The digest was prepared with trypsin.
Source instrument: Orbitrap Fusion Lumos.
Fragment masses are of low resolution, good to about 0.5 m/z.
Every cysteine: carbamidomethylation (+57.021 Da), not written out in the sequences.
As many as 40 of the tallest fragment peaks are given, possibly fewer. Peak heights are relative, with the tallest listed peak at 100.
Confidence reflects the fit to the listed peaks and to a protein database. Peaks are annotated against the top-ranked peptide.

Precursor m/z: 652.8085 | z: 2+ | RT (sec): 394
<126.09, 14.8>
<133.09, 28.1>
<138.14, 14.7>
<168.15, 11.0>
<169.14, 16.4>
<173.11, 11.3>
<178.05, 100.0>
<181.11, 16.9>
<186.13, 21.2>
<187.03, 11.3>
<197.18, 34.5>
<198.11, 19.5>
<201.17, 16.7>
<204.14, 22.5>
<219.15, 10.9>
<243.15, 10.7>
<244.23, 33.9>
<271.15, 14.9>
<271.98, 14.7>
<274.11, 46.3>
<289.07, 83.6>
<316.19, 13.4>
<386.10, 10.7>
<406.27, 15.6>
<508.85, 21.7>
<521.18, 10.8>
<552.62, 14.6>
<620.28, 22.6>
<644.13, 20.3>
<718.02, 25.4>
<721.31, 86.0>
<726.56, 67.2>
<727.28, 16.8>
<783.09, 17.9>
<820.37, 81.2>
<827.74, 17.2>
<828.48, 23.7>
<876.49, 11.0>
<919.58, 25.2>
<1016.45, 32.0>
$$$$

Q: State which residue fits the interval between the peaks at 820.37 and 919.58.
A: Spacing 99.21 -> valine (V), residue mass 99.07.

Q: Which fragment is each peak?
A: 721.31 is y(6); 289.07 is b(2); 820.37 is y(7); 1016.45 is y(9); 133.09 is a(1); 919.58 is y(8); 620.28 is y(5); 508.85 is y(9) 2+; 406.27 is y(3); 271.15 is b(2)-H2O; 521.18 is y(4); 386.10 is b(3)

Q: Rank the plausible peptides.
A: CQPVVTVDCAR
Conf.: firm

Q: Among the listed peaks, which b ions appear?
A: b2 and b3.